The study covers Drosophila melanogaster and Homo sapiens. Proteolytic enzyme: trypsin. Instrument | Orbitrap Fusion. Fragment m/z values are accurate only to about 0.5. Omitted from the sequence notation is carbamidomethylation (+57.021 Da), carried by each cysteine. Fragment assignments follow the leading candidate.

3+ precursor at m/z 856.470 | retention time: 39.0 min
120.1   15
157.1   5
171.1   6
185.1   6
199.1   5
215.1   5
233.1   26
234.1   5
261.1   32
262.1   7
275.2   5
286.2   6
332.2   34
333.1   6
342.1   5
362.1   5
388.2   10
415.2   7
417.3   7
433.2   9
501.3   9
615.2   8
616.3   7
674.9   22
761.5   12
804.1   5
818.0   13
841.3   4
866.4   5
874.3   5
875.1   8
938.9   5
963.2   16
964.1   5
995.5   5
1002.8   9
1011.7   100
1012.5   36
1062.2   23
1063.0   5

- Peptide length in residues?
  22 amino acid residues.

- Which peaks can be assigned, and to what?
  275.2 -> y2; 388.2 -> y3; 501.3 -> y4; 866.4 -> y7; 995.5 -> y8; 963.2 -> y16 2+; 1011.7 -> y17 2+; 674.9 -> y17 3+; 1062.2 -> y18 2+; 261.1 -> b2; 332.2 -> b3; 233.1 -> a2; 417.3 -> a4; 1002.8 -> y17-H2O 2+ or y17-NH3 2+; 120.1 -> imm F

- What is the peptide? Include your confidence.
  FLAITPPFTGDILWEHLDILQK
Estimated probability: 0.99